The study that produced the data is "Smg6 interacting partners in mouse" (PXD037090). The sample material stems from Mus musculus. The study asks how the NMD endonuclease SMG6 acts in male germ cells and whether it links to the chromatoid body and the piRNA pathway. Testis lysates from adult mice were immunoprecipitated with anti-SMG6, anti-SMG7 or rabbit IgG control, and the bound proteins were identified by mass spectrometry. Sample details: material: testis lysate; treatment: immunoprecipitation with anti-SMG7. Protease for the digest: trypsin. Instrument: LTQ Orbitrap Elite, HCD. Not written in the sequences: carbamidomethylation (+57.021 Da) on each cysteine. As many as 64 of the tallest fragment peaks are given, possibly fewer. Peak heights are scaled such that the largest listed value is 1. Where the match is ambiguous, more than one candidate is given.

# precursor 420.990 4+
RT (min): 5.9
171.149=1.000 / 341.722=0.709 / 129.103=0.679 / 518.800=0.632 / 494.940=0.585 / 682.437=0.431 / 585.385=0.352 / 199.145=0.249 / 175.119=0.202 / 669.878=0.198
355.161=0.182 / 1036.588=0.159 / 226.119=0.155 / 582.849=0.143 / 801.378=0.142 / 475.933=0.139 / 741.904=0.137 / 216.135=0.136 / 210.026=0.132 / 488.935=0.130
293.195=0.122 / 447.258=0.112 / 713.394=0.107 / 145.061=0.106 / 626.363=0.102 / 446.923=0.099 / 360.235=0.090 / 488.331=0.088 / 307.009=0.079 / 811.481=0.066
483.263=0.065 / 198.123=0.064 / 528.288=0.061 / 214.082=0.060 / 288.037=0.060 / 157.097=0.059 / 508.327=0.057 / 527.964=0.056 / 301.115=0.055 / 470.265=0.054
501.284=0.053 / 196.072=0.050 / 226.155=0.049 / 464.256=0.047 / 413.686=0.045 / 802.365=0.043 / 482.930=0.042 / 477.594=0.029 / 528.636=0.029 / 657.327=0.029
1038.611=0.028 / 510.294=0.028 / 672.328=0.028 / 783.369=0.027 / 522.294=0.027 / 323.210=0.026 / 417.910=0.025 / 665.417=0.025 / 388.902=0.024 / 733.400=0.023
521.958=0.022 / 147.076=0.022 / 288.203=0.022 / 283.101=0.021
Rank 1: VVGSSSKPQEPPKGKR
Reliability: near certain, 99%
Molecular formula: C72H125N23O23 | Calculated monoisotopic mass: 1679.9319 Da | Explained intensity: 83% | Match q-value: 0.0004 | Protein: DNA repair protein XRCC1 (Xrcc1, Q60596) | Location: 233-248 | Organism: Mus musculus
Fragment matches: y1 (175.119), y3 (360.235), y4 (488.331), y5 (585.385), y5^2 (293.195), y6 (682.437), y6^2 (341.722), y7 (811.481), y9 (1036.588), y9^2 (518.800), y10^2 (582.849), y10^3 (388.902), y11^2 (626.363), y11^3 (417.910), y12^2 (669.878), y12^3 (446.923), y13^2 (713.394), y13^3 (475.933), y14^2 (741.904), y14^3 (494.940), y15^3 (527.964), b2 (199.145), y14-17^2 (733.400), a2 (171.149), internal VG-28 (129.103), internal GS (145.061), internal VG (157.097), internal PQ-28 (198.123), internal SK (216.135), internal PQ (226.119), internal KP (226.155), internal PPK (323.210), internal PQE (355.161), internal PPKGK (508.327), y12^3 iso1 (447.258)